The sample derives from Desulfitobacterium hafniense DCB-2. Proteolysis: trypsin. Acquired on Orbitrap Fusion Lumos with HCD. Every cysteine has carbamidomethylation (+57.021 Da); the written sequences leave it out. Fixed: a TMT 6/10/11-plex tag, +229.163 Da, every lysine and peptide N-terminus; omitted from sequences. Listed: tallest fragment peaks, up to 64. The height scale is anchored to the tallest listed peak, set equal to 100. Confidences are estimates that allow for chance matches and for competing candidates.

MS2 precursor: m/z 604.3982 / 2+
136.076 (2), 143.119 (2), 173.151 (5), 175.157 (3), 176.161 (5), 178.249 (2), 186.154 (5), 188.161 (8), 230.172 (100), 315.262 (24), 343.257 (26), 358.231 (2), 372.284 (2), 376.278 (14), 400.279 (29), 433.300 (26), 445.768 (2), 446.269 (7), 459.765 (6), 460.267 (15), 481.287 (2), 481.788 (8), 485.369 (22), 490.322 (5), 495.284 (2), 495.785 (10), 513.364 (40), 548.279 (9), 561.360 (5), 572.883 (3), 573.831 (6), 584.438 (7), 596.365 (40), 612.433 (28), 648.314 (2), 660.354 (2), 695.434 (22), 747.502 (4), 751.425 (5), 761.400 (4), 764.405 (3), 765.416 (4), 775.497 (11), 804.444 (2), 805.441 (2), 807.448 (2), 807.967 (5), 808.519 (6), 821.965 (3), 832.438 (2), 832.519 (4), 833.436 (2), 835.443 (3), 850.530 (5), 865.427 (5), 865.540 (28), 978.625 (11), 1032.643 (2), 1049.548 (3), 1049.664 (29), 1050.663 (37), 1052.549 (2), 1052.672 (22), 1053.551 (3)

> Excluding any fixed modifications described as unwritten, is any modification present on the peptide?
No.

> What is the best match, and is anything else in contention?
LGLVYGK
ID confidence: confident, 99%

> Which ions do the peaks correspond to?
immonium Y at 136.076; tag ion at 230.172; a1 at 315.262; b1 at 343.257; a2 at 372.284; y1 at 376.278; b2 at 400.279; y2 at 433.300; a3 at 485.369; b3 at 513.364; a4 at 584.438; y3 at 596.365; b4 at 612.433; y4 at 695.434; a5 at 747.502; b5 at 775.497; y5 at 808.519; b6 at 832.519; y6 at 865.540

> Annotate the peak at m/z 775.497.
The signal at m/z 775.497 is annotated b5: the first 5 residues (LGLVY), charge 1+.

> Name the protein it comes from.
TPR repeat-containing protein (Dhaf_4942, B8G0J9), residues 42 to 48.